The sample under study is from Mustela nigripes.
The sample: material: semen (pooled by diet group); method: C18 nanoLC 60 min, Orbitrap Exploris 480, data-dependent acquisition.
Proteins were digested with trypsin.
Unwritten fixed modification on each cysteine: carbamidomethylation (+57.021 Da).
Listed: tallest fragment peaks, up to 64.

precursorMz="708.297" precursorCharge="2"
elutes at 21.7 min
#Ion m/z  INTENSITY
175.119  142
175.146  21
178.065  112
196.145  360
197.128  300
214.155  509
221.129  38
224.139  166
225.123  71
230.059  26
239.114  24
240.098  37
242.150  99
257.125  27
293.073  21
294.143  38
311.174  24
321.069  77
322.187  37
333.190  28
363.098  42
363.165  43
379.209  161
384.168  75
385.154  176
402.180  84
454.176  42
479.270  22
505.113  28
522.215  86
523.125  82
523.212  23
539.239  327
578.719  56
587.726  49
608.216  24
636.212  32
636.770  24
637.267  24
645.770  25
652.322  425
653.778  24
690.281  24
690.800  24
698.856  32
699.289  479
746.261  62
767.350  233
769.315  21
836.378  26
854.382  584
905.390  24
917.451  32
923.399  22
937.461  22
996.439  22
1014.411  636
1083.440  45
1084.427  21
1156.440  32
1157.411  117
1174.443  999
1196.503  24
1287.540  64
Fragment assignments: 175.119: y1; 322.187: y2; 379.209: y3; 539.239: y4; 652.322: y5; 767.350: y6; 854.382: y7; 1014.411: y8; 1174.443: y9; 587.726: y9++; 242.150: b2; 402.180: b3; 522.215: y4-NH3; 836.378: y7-H2O; 1156.440: y9-H2O; 1157.411: y9-NH3; 578.719: y9-H2O++; 224.139: b2-H2O; 225.123: b2-NH3; 384.168: b3-H2O; 385.154: b3-NH3; 746.261: b6-H2O; 214.155: a2; 699.289: p-H2O++; 293.073: CC-CO internal; 321.069: CC internal; 363.098: CSD internal; 523.125: CCSD internal
Best hit: QICCSDICGFR (very strong, 99%)
Formula: C56H90N18O19S3; Precursor neutral mass: 1414.579 Da; Order not shown by the fragments: Q1-I2